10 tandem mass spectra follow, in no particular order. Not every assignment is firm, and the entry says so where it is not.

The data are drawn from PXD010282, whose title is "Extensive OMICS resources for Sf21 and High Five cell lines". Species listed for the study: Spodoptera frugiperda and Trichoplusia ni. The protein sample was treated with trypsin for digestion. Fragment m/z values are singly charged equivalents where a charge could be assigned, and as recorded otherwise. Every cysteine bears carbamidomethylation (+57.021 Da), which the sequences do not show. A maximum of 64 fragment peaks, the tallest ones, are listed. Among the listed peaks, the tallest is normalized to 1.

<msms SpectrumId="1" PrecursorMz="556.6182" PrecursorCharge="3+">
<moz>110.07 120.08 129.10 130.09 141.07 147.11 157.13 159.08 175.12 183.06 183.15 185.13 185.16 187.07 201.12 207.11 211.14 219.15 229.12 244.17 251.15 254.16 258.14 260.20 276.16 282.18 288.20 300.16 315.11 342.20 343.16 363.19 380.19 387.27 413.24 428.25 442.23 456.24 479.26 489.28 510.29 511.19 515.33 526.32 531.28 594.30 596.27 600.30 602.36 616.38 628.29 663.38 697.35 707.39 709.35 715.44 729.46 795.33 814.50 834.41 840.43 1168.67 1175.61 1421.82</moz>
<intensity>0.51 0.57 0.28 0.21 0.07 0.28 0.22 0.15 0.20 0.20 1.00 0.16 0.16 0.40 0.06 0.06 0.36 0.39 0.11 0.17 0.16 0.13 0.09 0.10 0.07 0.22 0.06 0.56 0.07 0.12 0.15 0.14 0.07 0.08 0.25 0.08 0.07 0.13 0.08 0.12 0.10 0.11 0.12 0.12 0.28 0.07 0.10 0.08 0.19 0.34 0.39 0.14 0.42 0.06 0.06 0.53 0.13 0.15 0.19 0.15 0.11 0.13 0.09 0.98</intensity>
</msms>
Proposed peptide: PLAIDLLHPS(ph)PASEK (0.98)
Assigned peaks:
183.15 a2
300.16 int. AID
110.07 imm. H
697.35 y7-H3PO4
628.29 y11-H2O^2+
211.14 b2
147.11 y1
531.28 y5
129.10 y1-H2O
413.24 int. LAID
282.18 b3
130.09 y1-NH3
795.33 y7
834.41 y8-H3PO4
363.19 y3
342.20 int. IDL
510.29 b5
1175.61 y11-H3PO4
258.14 y2-H2O
479.26 int. DLLH
600.30 y6-H3PO4
276.16 y2

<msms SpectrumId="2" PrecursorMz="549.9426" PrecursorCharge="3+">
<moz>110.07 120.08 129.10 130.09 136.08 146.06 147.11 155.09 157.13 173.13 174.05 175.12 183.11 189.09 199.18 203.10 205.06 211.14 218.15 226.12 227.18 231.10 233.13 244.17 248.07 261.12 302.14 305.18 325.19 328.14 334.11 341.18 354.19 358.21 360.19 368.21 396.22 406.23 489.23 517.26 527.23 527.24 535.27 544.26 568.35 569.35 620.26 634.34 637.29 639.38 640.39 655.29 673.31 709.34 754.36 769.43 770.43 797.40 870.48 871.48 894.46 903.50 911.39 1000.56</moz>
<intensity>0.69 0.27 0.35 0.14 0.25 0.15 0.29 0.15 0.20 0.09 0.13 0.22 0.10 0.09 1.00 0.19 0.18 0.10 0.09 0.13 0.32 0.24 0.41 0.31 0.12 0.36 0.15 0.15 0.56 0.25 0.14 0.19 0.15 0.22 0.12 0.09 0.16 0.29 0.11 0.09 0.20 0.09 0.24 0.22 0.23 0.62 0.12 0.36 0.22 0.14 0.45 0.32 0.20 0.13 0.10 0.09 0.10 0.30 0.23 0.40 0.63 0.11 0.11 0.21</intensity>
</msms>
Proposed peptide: AQHW(kyn)QVPYVETSAK (0.85)
Assigned peaks:
110.07 imm. H
894.46 y8
325.19 int. QVP
634.34 y6
129.10 y1-H2O
655.29 b5
797.40 y7
147.11 y1
406.23 y4
136.08 imm. Y
535.27 y5
637.29 b5-H2O
544.26 prec-NH3^3+
527.23 b4
305.18 y3
130.09 y1-NH3
360.19 int. VPY
489.23 int. PYVE
754.36 b6
218.15 y2
517.26 y5-H2O

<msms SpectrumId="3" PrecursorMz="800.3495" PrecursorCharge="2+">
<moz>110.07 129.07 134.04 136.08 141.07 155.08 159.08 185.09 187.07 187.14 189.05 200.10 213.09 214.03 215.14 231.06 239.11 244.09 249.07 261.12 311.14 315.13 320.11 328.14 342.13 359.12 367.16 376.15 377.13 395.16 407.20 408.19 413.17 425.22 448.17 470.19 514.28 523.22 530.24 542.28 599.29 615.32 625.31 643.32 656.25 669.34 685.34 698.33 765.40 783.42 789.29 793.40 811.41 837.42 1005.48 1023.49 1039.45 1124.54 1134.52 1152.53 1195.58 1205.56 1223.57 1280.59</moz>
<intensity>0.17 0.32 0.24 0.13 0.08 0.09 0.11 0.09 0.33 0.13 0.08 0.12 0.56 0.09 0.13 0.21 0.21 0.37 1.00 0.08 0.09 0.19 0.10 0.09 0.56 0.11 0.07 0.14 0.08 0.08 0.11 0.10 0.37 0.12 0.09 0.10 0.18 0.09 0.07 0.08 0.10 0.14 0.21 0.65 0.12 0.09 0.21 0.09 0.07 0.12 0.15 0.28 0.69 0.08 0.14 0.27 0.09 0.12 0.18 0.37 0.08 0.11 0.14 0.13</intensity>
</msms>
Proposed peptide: LTW(kyn)HTPAPDEAGADD (0.85)
Assigned peaks:
249.07 y2
811.41 b7
643.32 b5
213.09 int. PD
342.13 int. PDE
1152.53 b10
244.09 int. GAD
413.17 int. APDE
187.07 int. AD
129.07 int. AG
793.40 b7-H2O
1023.49 b9
134.04 y1
625.31 b5-H2O
239.11 int. HT
231.06 y2-H2O
315.13 int. AGAD
514.28 a4
1134.52 b10-H2O
110.07 imm. H
789.29 y8
615.32 a5
1223.57 b11
1005.48 b9-H2O
215.14 b2
1280.59 b12
187.14 a2
200.10 int. AGA
1124.54 a10
783.42 a7
359.12 y4-H2O
407.20 int. HTPA
159.08 int. AD-CO
1205.56 b11-H2O
470.19 int. PDEAG
320.11 y3
448.17 y5
185.09 int. PD-CO
328.14 int. W(kyn)H
542.28 b4
1195.58 a11
377.13 y4
530.24 int. TW(kyn)HT

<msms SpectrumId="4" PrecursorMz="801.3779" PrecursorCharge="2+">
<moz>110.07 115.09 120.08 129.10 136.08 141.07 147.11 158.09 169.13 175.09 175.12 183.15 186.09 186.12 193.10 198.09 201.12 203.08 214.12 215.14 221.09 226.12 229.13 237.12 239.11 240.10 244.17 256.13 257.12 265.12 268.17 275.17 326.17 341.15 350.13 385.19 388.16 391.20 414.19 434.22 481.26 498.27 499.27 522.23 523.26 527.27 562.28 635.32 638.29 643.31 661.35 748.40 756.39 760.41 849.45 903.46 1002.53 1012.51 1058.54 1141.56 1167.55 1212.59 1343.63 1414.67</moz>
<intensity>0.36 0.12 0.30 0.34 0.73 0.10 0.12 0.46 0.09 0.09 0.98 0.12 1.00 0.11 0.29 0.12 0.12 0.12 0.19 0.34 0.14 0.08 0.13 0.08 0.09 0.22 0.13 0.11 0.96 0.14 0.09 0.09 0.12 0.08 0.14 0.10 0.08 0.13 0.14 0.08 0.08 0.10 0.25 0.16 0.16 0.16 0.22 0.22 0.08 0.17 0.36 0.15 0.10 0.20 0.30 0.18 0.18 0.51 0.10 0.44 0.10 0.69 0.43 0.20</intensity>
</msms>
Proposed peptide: NAAMAEYTLIMSER selected as M+2 (0.90)
Assigned peaks:
186.09 b2
175.12 y1
257.12 b3
136.08 imm. Y
1212.59 y10
1012.51 y8
158.09 a2
1141.56 y9
1343.63 y11
215.14 int. TL
849.45 y7
635.32 y5
240.10 b3-NH3
562.28 y9-H2O^2+
1414.67 y12
522.23 y4
748.40 y6
265.12 int. YT
391.20 y3
229.13 a3
203.08 int. AM
239.11 b3-H2O
175.09 int. AM-CO
388.16 b4
237.12 int. YT-CO

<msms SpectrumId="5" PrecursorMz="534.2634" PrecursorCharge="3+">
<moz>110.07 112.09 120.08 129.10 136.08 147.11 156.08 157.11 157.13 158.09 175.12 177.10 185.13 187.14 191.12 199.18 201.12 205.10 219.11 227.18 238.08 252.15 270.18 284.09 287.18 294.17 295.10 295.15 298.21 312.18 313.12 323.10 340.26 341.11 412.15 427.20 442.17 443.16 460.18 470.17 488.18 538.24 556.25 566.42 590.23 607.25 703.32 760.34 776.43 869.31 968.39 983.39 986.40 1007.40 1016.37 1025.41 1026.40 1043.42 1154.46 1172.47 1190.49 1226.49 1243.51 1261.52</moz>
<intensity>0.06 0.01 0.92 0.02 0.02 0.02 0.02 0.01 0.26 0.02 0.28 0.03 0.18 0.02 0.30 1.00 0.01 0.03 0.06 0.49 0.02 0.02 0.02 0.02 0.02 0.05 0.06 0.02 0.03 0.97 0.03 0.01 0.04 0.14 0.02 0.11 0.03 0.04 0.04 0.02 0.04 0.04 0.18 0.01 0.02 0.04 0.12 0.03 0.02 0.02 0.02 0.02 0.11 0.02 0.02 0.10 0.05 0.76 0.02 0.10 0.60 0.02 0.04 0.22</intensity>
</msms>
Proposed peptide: LLLAFGD(-h2o)EGFEDHR (0.65); LLLAFGDE(-h2o)GFEDHR (0.20)
Assigned peaks, assuming the first:
199.18 a2
312.18 y2
120.08 imm. F
1043.42 y9
1190.49 y10
227.18 b2
191.12 int. AF-CO
175.12 y1
157.13 int. LA-CO
1261.52 y11
185.13 int. LA
556.25 y4
341.11 int. GD(-h2o)EG
703.32 y5
986.40 y8
427.20 y3
1025.41 y9-H2O
1172.47 y10-H2O
110.07 imm. H
219.11 int. AF
1026.40 y9-NH3
294.17 y2-H2O
538.24 y4-H2O
340.26 b3
1243.51 y11-H2O
205.10 int. FG
760.34 y6
298.21 int. LLA
177.10 int. FG-CO
295.15 y2-NH3
158.09 y1-NH3
968.39 y8-H2O
284.09 int. GD(-h2o)E
112.09 imm. R-NH3
157.11 y1-H2O

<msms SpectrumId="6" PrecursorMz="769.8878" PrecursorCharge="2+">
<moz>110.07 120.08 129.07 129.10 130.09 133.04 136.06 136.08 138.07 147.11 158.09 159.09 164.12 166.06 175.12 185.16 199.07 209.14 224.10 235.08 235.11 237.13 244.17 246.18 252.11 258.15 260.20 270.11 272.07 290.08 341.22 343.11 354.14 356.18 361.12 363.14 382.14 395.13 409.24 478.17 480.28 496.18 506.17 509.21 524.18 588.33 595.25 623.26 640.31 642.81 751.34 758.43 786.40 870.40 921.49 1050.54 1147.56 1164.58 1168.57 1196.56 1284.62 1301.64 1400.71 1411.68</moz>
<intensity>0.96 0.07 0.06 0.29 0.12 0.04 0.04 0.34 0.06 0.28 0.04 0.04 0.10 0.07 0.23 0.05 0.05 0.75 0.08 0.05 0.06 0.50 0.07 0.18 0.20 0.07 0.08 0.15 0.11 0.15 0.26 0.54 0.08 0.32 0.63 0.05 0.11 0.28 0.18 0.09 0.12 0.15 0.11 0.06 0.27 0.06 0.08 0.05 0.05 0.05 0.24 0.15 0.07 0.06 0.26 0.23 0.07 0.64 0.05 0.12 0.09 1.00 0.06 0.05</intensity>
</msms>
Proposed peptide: HVHNEYGLWNIR selected as M+1 (0.99)
Assigned peaks:
1301.64 y10
110.07 imm. H
209.14 a2
1164.58 y9
237.13 b2
136.08 imm. Y
356.18 b3-H2O
921.49 y7
175.12 y1
1050.54 y8
252.11 int. HN
758.43 y6
1284.62 y10-NH3
1147.56 y9-NH3
1400.71 y11
588.33 y4
642.81 y10-NH3^2+
158.09 y1-NH3
159.09 imm. W

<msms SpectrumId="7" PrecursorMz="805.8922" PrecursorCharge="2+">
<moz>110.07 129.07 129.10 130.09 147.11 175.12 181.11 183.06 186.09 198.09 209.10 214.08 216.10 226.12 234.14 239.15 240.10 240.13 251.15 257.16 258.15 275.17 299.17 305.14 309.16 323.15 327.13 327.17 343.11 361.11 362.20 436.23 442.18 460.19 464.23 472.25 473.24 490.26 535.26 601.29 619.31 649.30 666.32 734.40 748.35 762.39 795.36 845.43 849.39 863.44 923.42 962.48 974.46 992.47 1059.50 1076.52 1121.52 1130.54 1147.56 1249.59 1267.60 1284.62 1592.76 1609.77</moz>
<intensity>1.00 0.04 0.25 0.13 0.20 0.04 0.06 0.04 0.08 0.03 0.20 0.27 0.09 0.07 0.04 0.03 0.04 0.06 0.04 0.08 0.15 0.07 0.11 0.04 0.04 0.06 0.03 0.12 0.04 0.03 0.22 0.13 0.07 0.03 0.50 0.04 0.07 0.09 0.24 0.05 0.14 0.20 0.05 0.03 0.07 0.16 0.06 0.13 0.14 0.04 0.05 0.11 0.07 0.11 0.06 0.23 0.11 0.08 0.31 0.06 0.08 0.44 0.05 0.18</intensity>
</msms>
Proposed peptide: (fo)-NAIHANLTEEQSQK (0.90)
Assigned peaks:
110.07 imm. H
464.23 b4
1284.62 y11
1147.56 y10
214.08 b2
129.10 y1-H2O
535.26 b5
1076.52 y9
362.20 y3
649.30 b6
209.10 int. HA
147.11 y1
762.39 b7
258.15 y2-NH3
849.39 y7
619.31 y5
845.43 b8-H2O
436.23 a4
130.09 y1-NH3
327.17 b3
1121.52 b10
299.17 a3
992.47 b9
962.48 y8
490.26 y4
216.10 int. QS
186.09 a2
1267.60 y11-NH3
1130.54 y10-NH3
257.16 y2-H2O
974.46 b9-H2O
748.35 y6
275.17 y2
1249.59 b11
323.15 int. HAN
181.11 int. HA-CO
1059.50 y9-NH3
601.29 y5-H2O
863.44 b8
251.15 int. IH
472.25 y4-H2O
309.16 b3-H2O
198.09 int. QS-H2O
734.40 a7

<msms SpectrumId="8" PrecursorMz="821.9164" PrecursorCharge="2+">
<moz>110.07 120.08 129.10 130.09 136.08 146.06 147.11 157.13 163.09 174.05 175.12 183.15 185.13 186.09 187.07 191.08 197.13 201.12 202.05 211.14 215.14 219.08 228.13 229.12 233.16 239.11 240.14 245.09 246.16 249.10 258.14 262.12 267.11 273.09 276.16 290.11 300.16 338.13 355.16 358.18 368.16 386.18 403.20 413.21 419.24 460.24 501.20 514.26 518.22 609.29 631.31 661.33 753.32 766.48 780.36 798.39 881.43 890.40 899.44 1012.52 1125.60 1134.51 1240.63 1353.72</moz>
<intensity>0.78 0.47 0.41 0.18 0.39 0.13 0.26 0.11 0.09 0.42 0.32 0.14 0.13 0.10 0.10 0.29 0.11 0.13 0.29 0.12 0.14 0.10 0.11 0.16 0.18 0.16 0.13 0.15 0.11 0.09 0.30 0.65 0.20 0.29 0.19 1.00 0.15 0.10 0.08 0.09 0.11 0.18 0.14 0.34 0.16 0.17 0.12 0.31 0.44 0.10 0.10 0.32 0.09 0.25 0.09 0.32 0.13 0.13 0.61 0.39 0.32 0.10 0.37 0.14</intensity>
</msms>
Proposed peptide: W(diox)ALDLITHFTHEK (0.90)
Assigned peaks:
290.11 b2
110.07 imm. H
262.12 a2
899.44 y7
120.08 imm. F
518.22 b4
129.10 y1-H2O
1012.52 y8
1240.63 y10
413.21 y3
798.39 y6
661.33 y5
1125.60 y9
514.26 y4
258.14 y2-H2O
191.08 a1
147.11 y1
267.11 int. HE
276.16 y2
130.09 y1-NH3
239.11 int. TH
229.12 int. LD
300.16 int. ALD
1353.72 y11
403.20 b3
215.14 int. IT
185.13 int. AL
201.12 int. LD-CO
881.43 y7-H2O
197.13 int. IT-H2O
157.13 int. AL-CO
631.31 b5
249.10 int. HE-H2O

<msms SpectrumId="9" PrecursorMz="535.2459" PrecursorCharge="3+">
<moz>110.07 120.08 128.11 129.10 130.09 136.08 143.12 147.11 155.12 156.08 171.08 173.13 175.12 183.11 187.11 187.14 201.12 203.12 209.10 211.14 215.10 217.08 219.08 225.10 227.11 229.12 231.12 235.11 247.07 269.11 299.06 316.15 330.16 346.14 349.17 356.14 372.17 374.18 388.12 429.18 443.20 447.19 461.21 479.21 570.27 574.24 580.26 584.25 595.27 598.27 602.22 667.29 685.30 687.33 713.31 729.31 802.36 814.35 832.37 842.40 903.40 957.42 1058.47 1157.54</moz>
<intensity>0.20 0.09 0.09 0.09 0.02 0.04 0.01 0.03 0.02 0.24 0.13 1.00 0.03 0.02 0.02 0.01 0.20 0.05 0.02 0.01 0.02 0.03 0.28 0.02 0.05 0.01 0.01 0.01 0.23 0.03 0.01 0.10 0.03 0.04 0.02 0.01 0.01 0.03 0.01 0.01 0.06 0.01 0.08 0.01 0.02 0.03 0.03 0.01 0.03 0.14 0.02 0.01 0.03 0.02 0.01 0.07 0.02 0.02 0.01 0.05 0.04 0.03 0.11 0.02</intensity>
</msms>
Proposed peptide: TVDMVTDIMHSFAH (0.99)
Assigned peaks:
173.13 a2
219.08 int. DM-CO
156.08 y1
247.07 int. DM
110.07 imm. H
201.12 b2
598.27 y5
1058.47 y9
316.15 b3
120.08 imm. F
461.21 y4
729.31 y6
443.20 y4-H2O
203.12 int. MV-CO
842.40 y7
227.11 y2
346.14 int. VDM
330.16 int. TDI
957.42 y8
580.26 y5-H2O
217.08 int. TD
374.18 y3
269.11 int. MH
225.10 int. HS
215.10 int. VD
183.11 b2-H2O
802.36 prec^2+
1157.54 y10
570.27 y10-H2O^2+
209.10 y2-H2O
187.11 int. VD-CO
356.14 int. MHS
429.18 b4-H2O
231.12 int. MV
447.19 b4
479.21 y8^2+
372.17 int. HSF
235.11 int. SF
229.12 int. DI

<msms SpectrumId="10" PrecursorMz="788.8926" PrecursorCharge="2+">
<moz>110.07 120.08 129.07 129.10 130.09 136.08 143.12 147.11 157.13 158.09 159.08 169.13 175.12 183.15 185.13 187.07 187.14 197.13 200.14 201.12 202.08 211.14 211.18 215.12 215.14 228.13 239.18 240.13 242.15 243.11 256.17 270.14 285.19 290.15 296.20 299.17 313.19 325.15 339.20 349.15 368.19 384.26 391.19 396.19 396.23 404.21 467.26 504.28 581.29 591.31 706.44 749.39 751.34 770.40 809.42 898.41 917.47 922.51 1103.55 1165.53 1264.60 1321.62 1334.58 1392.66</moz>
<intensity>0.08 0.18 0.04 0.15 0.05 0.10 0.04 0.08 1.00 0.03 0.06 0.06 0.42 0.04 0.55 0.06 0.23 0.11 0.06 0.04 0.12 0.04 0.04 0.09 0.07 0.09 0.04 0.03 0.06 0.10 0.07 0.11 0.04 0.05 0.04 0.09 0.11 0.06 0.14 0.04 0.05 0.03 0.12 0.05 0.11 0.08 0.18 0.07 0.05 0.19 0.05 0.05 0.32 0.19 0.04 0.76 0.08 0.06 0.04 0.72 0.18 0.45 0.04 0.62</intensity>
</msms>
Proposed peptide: AIAGVN(-nh3)GIFCSLTDR (0.70)
Assigned peaks:
157.13 a2
898.41 y7
1165.53 y10
1392.66 y13
185.13 b2
1321.62 y12
175.12 y1
751.34 y6
187.14 int. LT-CO
591.31 y5
120.08 imm. F
1264.60 y11
391.19 y3
197.13 int. LT-H2O
313.19 b4
228.13 int. AGV
256.17 b3
504.28 y4
215.14 int. LT
325.15 int. AGVN(-nh3)
242.15 int. IAG
290.15 y2
201.12 int. SL
809.42 b9-NH3
285.19 a4
129.07 int. AG
158.09 y1-NH3